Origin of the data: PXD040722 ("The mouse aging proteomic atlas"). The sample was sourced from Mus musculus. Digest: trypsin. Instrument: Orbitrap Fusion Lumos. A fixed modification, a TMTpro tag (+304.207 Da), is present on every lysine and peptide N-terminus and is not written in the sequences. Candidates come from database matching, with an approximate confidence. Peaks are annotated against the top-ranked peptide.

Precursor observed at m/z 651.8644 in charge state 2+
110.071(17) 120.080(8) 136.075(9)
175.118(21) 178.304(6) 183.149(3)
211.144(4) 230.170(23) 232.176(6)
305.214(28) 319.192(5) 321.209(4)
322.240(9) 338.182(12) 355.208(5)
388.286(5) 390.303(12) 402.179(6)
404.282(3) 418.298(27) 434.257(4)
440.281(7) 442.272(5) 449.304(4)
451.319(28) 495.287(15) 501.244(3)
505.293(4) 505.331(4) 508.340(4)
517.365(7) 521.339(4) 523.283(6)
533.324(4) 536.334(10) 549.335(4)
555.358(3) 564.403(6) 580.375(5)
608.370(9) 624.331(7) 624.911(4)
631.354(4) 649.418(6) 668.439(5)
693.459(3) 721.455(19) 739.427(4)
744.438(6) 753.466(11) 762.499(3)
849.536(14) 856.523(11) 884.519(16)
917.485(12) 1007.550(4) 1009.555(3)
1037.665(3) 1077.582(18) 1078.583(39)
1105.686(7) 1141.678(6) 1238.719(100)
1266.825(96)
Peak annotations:
  175.12 y1
  495.29 b1
  608.37 b2
  721.46 b3
  884.52 b4
  355.21 y3-CH4SO
  402.18 y3-NH3
  631.35 y5-CH4SO
  744.44 y6-CH4SO
  580.38 a2
  693.46 a3
  856.52 a4
  136.08 imm Y
  305.21 whole tag
Call: W[+3.9949]LLYPM[+15.9949]R, probability 0.35; or W[+3.9949]LLYP[+15.9949]MR, probability 0.05
Too few site-determining ions to place the modification firmly.